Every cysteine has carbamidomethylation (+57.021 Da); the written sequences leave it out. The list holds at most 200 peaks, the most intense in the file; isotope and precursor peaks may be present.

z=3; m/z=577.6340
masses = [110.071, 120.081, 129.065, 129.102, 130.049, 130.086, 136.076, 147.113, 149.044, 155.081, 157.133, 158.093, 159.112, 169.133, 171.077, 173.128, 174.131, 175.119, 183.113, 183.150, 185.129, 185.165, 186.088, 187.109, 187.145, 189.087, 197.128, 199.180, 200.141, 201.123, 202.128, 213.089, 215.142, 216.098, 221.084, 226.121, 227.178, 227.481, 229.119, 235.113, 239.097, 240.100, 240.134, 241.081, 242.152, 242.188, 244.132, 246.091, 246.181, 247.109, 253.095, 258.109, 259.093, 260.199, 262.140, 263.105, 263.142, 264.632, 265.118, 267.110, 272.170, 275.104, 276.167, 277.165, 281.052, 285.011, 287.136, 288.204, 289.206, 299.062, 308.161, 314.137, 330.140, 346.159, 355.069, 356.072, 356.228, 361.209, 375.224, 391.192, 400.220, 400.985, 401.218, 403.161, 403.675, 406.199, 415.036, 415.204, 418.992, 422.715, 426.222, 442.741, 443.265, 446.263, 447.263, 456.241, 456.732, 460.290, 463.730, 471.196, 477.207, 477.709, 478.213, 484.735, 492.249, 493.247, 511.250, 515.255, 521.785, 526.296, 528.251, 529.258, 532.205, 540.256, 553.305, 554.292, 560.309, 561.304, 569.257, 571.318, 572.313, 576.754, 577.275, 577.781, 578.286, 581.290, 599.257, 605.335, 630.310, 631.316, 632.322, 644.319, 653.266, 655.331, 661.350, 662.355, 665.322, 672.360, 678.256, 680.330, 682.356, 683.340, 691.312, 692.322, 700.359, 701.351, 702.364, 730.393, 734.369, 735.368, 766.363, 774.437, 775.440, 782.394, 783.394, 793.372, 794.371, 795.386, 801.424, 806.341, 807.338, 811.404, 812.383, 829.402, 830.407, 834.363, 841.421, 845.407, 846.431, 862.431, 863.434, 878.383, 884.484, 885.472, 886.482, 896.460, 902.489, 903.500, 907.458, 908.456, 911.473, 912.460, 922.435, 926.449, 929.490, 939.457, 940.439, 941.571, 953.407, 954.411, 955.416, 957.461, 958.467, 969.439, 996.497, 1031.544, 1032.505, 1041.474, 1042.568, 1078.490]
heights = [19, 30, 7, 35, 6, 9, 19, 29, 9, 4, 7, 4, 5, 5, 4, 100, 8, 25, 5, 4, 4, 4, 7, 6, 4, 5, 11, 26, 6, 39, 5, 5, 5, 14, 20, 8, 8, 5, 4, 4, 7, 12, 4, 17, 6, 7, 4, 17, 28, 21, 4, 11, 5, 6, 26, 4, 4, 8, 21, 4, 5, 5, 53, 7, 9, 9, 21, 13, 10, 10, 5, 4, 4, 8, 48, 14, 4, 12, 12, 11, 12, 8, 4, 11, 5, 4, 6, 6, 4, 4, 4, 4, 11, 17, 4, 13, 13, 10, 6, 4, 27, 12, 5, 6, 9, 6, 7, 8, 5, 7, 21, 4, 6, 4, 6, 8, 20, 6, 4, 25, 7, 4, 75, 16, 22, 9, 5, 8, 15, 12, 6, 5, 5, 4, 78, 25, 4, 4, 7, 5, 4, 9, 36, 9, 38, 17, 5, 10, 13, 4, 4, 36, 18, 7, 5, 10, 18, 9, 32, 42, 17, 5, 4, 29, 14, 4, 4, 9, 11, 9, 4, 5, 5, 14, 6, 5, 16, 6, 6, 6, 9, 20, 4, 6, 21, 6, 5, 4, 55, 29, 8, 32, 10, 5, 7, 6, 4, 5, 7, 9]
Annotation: 129.102 y1-H2O, 130.086 y1-NH3, 147.113 y1, 242.188 b2, 244.132 y2-H2O, 262.140 y2, 263.142 y2+i, 287.136 int. TNA, 330.140 int. GGSQ, 356.228 b4, 375.224 y3, 400.220 int. ITNA, 406.199 b8-H2O(2+), 415.204 b8(2+), 442.741 y8-H2O(2+), 443.265 b5, 446.263 y4, 447.263 y4+i, 553.305 b6-H2O, 554.292 b6-NH3, 560.309 y5, 571.318 b6, 644.319 y6-NH3, 661.350 y6, 662.355 y6+i, 682.356 b7-H2O, 683.340 b7-NH3, 700.359 b7, 774.437 y7, 775.440 y7+i, 811.404 b8-H2O, 812.383 b8-NH3, 829.402 b8, 830.407 b8+i, 884.484 y8-H2O, 885.472 y8-NH3, 886.482 y8-NH3+i, 902.489 y8, 903.500 y8+i, 939.457 b9-H2O, 940.439 b9-NH3, 957.461 b9, 958.467 b9+i, 1031.544 y9
Proposed sequence: KLGGSQEEQITNAIDK - very high
Chemical formula: C72H123N21O28; Monoisotopic mass: 1729.8846 Da; Error: -2.6 ppm; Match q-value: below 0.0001; Taxon: Bos taurus; Stretches of unproven order: K1-L2

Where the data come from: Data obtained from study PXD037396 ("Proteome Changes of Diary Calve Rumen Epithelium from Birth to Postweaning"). Material from Bos taurus was analysed. Experimental condition: strain: Holstein; material: rumen epithelium. Protease used: trypsin. MS instrument: Q Exactive HF | fragmentation: HCD.